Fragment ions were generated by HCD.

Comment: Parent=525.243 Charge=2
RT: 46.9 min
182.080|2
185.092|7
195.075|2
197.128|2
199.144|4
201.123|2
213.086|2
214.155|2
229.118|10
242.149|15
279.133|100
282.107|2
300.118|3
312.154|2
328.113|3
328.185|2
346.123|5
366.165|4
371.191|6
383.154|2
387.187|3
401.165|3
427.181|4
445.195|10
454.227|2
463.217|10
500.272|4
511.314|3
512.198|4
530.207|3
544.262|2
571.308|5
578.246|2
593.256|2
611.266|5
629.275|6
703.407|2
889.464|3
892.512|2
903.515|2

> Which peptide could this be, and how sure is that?
- [Carbamyl]-VVETDPSPY	high

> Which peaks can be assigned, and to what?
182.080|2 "y1"
185.092|7 "int PS"
195.075|2 "none"
197.128|2 "none"
199.144|4 "none"
201.123|2 "int VE-CO"
213.086|2 "int DP"
214.155|2 "a2"
229.118|10 "int VE"
242.149|15 "b2"
279.133|100 "y2"
282.107|2 "int DPS-H2O"
300.118|3 "int DPS"
312.154|2 "none"
328.113|3 "int ETD-H2O"
328.185|2 "none"
346.123|5 "int ETD"
366.165|4 "y3"
371.191|6 "b3"
383.154|2 "none"
387.187|3 "none"
401.165|3 "int TDPS"
427.181|4 "none"
445.195|10 "none"
454.227|2 "b4-H2O"
463.217|10 "y4"
500.272|4 "none"
511.314|3 "none"
512.198|4 "none"
530.207|3 "none"
544.262|2 "none"
571.308|5 "none"
578.246|2 "y5"
593.256|2 "none"
611.266|5 "none"
629.275|6 "none"
703.407|2 "none"
889.464|3 "none"
892.512|2 "none"
903.515|2 "none"

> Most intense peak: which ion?
m/z 279.133 is assigned as y2, that is, the last 2 residues (PY), charge 1+.

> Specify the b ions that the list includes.
b2 and b3.

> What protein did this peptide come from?
Transitional endoplasmic reticulum ATPase (VCP, P55072), residues 165 to 173.

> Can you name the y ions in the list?
y1, y2, y3, y4 and y5.